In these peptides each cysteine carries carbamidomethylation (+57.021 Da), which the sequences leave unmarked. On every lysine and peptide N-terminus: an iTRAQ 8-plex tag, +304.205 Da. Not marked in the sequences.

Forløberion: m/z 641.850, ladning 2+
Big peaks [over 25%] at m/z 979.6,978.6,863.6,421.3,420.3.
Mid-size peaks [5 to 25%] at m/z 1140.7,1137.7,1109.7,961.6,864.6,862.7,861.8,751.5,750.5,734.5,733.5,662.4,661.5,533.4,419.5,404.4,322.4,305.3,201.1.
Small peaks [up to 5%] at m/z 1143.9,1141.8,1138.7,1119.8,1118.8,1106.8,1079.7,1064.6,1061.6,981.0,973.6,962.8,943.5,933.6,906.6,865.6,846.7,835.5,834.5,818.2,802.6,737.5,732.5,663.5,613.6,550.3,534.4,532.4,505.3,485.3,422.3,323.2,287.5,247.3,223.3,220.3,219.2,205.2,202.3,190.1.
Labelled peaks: 322.4: y2 +FR, 550.3: y4 +EV, 750.5: y6 +EA, 863.6: y7 +L, 420.3: b1 +D, 533.4: b2 +L, 662.4: b3 +E, 733.5: b4 +A, 862.7: b5 +E, 961.6: b6 +V, 305.3: y2-NH3, 404.4: y3-NH3, 532.4: y4-H2O, 732.5: y6-H2O, 943.5: b6-H2O, 505.3: a2, 834.5: a5, 933.6: a6, 534.4: b2+i, 663.5: b3+i, 734.5: b4+i, 864.6: y7+i
ID: DLEAEVFR 99%
Modified residues: only the fixed ones; Share of listed intensity explained: 55%; Bond coverage: 6 of 7; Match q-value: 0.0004; Protein match: Neurabin-1 (Ppp1r9a, O35867); Precursor neutral mass: 1281.685 Da

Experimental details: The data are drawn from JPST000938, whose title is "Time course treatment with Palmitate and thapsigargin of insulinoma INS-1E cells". Sample: Rattus rattus. Conditions of this sample: material: INS-1E insulinoma cells; strain: INS-1E. The digestion used trypsin. The spectra come from LTQ Orbitrap Velos, and fragmentation was by CID. Fragment m/z values are accurate only to about 0.5.